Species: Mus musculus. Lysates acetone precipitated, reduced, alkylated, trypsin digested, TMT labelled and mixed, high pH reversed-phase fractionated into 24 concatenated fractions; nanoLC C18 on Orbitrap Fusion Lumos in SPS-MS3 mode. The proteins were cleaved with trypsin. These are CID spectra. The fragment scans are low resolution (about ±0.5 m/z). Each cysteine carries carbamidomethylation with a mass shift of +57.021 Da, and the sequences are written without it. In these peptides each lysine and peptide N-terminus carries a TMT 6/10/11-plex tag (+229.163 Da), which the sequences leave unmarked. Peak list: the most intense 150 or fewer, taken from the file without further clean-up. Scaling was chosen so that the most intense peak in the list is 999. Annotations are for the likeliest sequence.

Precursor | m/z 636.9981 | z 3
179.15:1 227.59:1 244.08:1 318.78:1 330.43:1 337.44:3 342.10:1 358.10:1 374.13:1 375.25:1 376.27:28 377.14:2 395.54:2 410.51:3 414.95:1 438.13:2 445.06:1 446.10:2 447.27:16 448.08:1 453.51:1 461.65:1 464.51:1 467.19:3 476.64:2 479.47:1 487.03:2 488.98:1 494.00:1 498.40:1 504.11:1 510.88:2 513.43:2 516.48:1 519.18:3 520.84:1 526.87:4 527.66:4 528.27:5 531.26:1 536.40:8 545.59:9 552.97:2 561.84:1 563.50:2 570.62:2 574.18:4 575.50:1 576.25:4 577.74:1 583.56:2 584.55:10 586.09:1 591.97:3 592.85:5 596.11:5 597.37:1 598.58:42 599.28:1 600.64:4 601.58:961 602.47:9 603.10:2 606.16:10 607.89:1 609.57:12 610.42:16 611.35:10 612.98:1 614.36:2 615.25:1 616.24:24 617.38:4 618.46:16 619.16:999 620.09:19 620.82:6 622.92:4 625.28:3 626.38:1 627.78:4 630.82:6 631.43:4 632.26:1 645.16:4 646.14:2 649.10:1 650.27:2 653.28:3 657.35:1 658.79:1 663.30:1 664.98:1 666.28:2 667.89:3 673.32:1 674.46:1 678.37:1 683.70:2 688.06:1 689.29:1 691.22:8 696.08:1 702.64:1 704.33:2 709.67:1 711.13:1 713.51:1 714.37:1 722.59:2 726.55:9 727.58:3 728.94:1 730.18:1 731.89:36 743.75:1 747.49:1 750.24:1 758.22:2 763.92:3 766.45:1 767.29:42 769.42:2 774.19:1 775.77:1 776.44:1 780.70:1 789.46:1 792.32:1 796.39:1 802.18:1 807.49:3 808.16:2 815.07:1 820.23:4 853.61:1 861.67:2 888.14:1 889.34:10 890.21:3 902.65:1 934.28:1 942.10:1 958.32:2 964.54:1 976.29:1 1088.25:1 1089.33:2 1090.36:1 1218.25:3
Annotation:
376.27,y1 +K
731.89,b11²⁺
377.14,y1 13C
Shortlist:
1. QEDSSLSLEDEAK: 90%
Modifications: only the fixed ones
Chemical formula: C74[13C]8H135N17[15N]2O32
Calculated mass: 1907.9730 Da
Matched intensity: 3%
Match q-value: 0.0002
From protein: Upstream-binding protein 1 (Ubp1, Q811S7)
Organism: Mus musculus